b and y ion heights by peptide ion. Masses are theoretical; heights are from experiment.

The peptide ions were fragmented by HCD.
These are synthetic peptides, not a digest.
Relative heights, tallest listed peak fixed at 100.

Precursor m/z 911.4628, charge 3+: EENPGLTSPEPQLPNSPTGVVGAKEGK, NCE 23
[
204.134 , 4 <y2+>
259.092 , 23 <b2+>
333.177 , 4 <y3+>
373.135 , 33 <b3+>
461.272 , 5 <y4+>
521.798 , 12 <y11++>
527.210 , 7 <b5+>
532.309 , 3 <y5+>
565.314 , 9 <y12++>
589.330 , 15 <y6+>
640.294 , 21 <b6+>
670.862 , 67 <y14++>
688.399 , 11 <y7+>
727.404 , 12 <y15++>
741.341 , 13 <b7+>
828.373 , 8 <b8+>
839.960 , 57 <y17++>
844.489 , 3 <y9+>
904.481 , 4 <y18++>
945.536 , 4 <y10+>
953.007 , 79 <y19++>
996.523 , 71 <y20++>
1042.589 , 13 <y11+>
1047.047 , 95 <y21++>
1054.469 , 5 <b10+>
1103.589 , 15 <y22++>
1129.621 , 5 <y12+>
1132.100 , 15 <y23++>
1180.626 , 100 <y24++>
1237.648 , 7 <y25++>
1243.664 , 3 <y13+>
1279.580 , 3 <b12+>
1340.717 , 32 <y14+>
1392.664 , 7 <b13+>
1453.801 , 3 <y15+>
1678.912 , 3 <y17+>
]

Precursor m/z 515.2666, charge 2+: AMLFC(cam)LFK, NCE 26
[
147.113 , 5 <y1+>
203.085 , 39 <b2+>
294.181 , 9 <y2+>
316.169 , 7 <b3+>
407.265 , 4 <y3+>
414.228 , 9 <y6++>
479.748 , 6 <y7++>
567.296 , 16 <y4+>
714.364 , 46 <y5+>
827.448 , 100 <y6+>
958.489 , 8 <y7+>
]

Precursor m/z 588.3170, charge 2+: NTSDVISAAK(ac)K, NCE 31
[
147.113 , 8 <y1+>
216.098 , 65 <b2+>
303.130 , 3 <b3+>
317.218 , 36 <y2+>
330.208 , 1 <y6++>
388.255 , 28 <y3+>
418.157 , 23 <b4+>
459.293 , 25 <y4+>
517.225 , 10 <b5+>
546.325 , 100 <y5+>
630.309 , 1 <b6+>
659.409 , 93 <y6+>
758.477 , 35 <y7+>
873.504 , 44 <y8+>
960.536 , 97 <y9+>
1061.584 , 3 <y10+>
]

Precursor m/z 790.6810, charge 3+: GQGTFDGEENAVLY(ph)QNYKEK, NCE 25
[
147.113 , 2 <y1+>
186.087 , 39 <b2+>
243.109 , 9 <b3+>
276.155 , 3 <y2+>
344.156 , 6 <b4+>
404.250 , 3 <y3+>
405.211 , 2 <y6++>
526.726 , 5 <y7++>
567.314 , 1 <y4+>
583.268 , 10 <y8++>
632.802 , 5 <y9++>
681.357 , 6 <y5+>
725.342 , 2 <y11++>
789.864 , 8 <y12++>
809.415 , 7 <y6+>
854.385 , 3 <y13++>
882.896 , 35 <y14++>
940.409 , 40 <y15++>
1013.943 , 54 <y16++>
1052.445 , 21 <y7+>
1064.467 , 18 <y17++>
1092.978 , 100 <y18++>
1106.438 , 2 <b11+>
1165.529 , 24 <y8+>
1264.597 , 9 <y9+>
]

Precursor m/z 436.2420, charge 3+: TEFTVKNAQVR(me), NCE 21
[
231.098 , 21 <b2+>
365.222 , 3 <y6++>
378.166 , 1 <b3+>
414.756 , 5 <y7++>
416.262 , 1 <y3+>
465.280 , 14 <y8++>
487.299 , 1 <y4+>
538.814 , 100 <y9++>
601.342 , 4 <y5+>
603.336 , 9 <y10++>
729.437 , 1 <y6+>
]

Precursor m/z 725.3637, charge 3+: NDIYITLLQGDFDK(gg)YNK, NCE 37
[
147.113 , 11 <y1+>
230.077 , 100 <b2+>
261.156 , 20 <y2+>
343.161 , 71 <b3+>
424.219 , 18 <y3+>
506.225 , 11 <b4+>
522.243 , 2 <y7++>
619.309 , 2 <b5+>
666.357 , 31 <y4+>
720.356 , 4 <b6+>
781.384 , 14 <y5+>
928.452 , 17 <y6+>
1043.479 , 9 <y7+>
1100.501 , 51 <y8+>
1228.559 , 12 <y9+>
1341.643 , 18 <y10+>
1454.727 , 3 <y11+>
1555.775 , 4 <y12+>
]

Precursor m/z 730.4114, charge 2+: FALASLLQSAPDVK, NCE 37
[
147.113 , 27 <y1+>
219.113 , 86 <b2+>
246.181 , 49 <y2+>
332.197 , 32 <b3+>
361.208 , 8 <y3+>
458.261 , 100 <y4+>
529.298 , 27 <y5+>
616.330 , 39 <y6+>
744.389 , 19 <y7+>
857.473 , 47 <y8+>
970.557 , 24 <y9+>
1057.589 , 22 <y10+>
1128.626 , 11 <y11+>
]

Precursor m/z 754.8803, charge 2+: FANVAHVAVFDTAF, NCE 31
[
166.086 , 45 <y1+>
219.113 , 17 <b2+>
237.123 , 39 <y2+>
333.156 , 23 <b3+>
338.171 , 5 <y3+>
432.224 , 6 <b4+>
455.251 , 6 <b9++>
586.298 , 15 <b11++>
636.822 , 23 <b12++>
640.320 , 25 <b6+>
672.341 , 9 <b13++>
739.389 , 42 <b7+>
810.426 , 53 <b8+>
909.494 , 100 <b9+>
1056.562 , 23 <b10+>
1171.589 , 24 <b11+>
1272.637 , 7 <b12+>
]

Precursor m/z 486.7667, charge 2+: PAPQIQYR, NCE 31
[
169.097 , 23 <b2+>
175.119 , 5 <y1+>
338.182 , 4 <y2+>
354.195 , 1 <y5++>
394.208 , 21 <b4+>
402.722 , 90 <y6++>
438.240 , 4 <y7++>
466.241 , 13 <y3+>
579.325 , 44 <y4+>
707.383 , 34 <y5+>
804.436 , 100 <y6+>
875.473 , 17 <y7+>
]

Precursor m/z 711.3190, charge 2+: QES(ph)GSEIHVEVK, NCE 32
[
147.113 , 81 <y1+>
246.181 , 89 <y2+>
258.108 , 18 <b2+>
375.224 , 55 <y3+>
474.292 , 63 <y4+>
499.269 , 13 <y9++>
611.351 , 100 <y5+>
724.435 , 51 <y6+>
853.478 , 31 <y7+>
940.510 , 19 <y8+>
997.531 , 35 <y9+>
1164.530 , 15 <y10+>
]